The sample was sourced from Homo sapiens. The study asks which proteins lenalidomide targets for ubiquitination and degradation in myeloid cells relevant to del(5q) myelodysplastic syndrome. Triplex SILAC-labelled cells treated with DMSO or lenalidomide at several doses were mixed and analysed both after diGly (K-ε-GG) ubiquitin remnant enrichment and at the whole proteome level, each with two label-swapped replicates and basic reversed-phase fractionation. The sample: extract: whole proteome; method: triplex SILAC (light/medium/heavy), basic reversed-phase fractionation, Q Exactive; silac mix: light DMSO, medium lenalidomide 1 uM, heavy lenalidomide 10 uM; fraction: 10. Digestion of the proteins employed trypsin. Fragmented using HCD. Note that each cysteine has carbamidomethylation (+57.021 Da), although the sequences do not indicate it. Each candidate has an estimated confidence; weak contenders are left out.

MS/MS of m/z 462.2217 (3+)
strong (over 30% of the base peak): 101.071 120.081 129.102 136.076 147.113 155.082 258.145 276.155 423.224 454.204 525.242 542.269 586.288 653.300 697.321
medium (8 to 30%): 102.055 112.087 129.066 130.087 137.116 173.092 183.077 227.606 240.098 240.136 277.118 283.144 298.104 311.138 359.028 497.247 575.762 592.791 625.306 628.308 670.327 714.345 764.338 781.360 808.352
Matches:
#1 EADRAQQYFEK (confidence 0.99)
Molecular formula: C60H89N17O21; Precursor error: +1.0 ppm; Organism: Homo sapiens; Neutral mass: 1383.643 Da; Residues the ladder does not order: D3-Q6
Interpreted peaks: imm(Q) 101.071, a1 102.055, imm(R-NH3) 112.087, imm(F) 120.081, y1-H2O 129.102, y1-NH3 130.087, imm(Y) 136.076, y1 147.113, a2 173.092, b2-H2O 183.077, b4-H2O++ 227.606, y2-H2O 258.145, y2 276.155, internal-FE 277.118, internal-YF-CO 283.144, b3-H2O 298.104, internal-YF 311.138, y3 423.224, b4-H2O 454.204, b5-H2O 525.242, y4 586.288, y9++ 592.791, y10++ 628.308, b6-H2O 653.300, y5-NH3 697.321, y5 714.345, b7-H2O 781.360